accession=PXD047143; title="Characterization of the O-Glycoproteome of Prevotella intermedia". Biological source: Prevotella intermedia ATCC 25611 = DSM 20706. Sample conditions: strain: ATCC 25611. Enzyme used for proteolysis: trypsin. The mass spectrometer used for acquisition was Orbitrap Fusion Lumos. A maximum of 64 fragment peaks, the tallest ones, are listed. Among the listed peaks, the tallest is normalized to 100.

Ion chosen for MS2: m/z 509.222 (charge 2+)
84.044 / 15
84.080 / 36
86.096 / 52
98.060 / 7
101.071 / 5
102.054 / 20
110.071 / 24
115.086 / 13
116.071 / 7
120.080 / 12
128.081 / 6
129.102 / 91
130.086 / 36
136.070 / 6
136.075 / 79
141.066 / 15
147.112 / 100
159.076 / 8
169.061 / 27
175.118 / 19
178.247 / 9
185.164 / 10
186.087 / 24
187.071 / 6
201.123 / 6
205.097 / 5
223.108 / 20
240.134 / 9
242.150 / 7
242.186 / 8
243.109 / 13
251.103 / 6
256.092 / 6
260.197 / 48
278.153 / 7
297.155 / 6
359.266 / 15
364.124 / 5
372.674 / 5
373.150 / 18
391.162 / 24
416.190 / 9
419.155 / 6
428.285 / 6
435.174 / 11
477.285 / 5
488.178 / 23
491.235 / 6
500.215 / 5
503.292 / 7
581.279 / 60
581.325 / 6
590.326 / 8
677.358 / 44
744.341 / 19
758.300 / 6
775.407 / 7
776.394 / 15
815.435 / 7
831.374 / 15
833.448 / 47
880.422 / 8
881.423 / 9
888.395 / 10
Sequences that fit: {"EGSYC(+119.00)VIK": "very likely, 90%"}
Elemental formula: C42H68N10O15S2
Explained intensity: 61%
Bond coverage: 7 of 7
Protein's organism: Prevotella intermedia
Neutral mass: 1016.429 Da
Residues the ladder does not order: none
Peak labels:
- 84.044: imm(E-H2O)
- 84.080: imm(K-NH3)
- 86.096: imm(L/I)
- 102.054: a1
- 129.102: y1-H2O
- 130.086: y1-NH3
- 136.075: imm(Y)
- 147.112: y1
- 159.076: a2
- 169.061: b2-H2O
- 187.071: b2
- 223.108: int SY-CO
- 242.186: y2-H2O
- 251.103: int SY
- 256.092: b3-H2O
- 260.197: y2
- 359.266: y3
- 372.674: y5++
- 416.190: y6++
- 419.155: b4-H2O
- 435.174: int C(+119.00)VI
- 500.215: precursor-H2O++
- 581.279: y4
- 744.341: y5
- 831.374: y6
- 888.395: y7